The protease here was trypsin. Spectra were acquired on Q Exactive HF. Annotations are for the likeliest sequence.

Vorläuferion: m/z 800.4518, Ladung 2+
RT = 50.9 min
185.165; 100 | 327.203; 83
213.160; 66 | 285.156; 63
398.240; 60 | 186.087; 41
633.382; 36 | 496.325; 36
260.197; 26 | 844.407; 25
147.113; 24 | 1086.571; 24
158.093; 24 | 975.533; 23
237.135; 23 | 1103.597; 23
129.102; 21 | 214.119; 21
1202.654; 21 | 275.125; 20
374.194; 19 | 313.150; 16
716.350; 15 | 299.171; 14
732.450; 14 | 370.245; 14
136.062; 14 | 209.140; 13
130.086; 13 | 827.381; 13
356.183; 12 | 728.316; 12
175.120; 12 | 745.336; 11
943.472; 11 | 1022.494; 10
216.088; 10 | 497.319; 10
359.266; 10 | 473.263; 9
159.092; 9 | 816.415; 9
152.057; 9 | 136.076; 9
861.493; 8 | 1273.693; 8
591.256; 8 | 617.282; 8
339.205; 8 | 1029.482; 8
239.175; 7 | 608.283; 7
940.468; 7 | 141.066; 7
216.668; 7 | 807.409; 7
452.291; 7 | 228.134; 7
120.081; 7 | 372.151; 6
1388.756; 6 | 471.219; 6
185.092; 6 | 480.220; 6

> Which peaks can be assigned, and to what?
y1 at 147.11, y2 at 260.20, y3 at 359.27, y4 at 496.33, y5 at 633.38, y6 at 732.45, y7 at 861.49, y8 at 975.53, y9 at 1103.60, y10 at 1202.65, y11 at 1273.69, b2 at 213.16, b3 at 327.20, b4 at 398.24, y1-H2O at 129.10, y1-NH3 at 130.09, b10-H2O at 1086.57, a2 at 185.17, a4 at 370.25, internal-NA-CO at 158.09, internal-NA at 186.09, internal-VH-CO at 209.14, internal-VN at 214.12, internal-VQ at 228.13, internal-VH at 237.14, internal-HH at 275.13, internal-VNA at 285.16, internal-AVQ at 299.17, internal-QNE at 372.15, internal-VHH at 374.19, internal-VQNE at 471.22, internal-VHHV at 473.26, internal-NEVH at 480.22

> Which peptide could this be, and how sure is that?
{"LVNAVQNEVHHVLK": "99%"}

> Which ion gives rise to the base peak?
m/z 185.165 is labelled a2, which refers to the first 2 residues (LV), charge 1+, minus CO.

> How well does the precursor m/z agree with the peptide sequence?
Calculation gives m/z 800.4519, hence an error of -0.1 ppm.

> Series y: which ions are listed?
y1, y2, y3, y4, y5, y6, y7, y8, y9, y10 and y11.

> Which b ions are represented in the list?
b2, b3 and b4.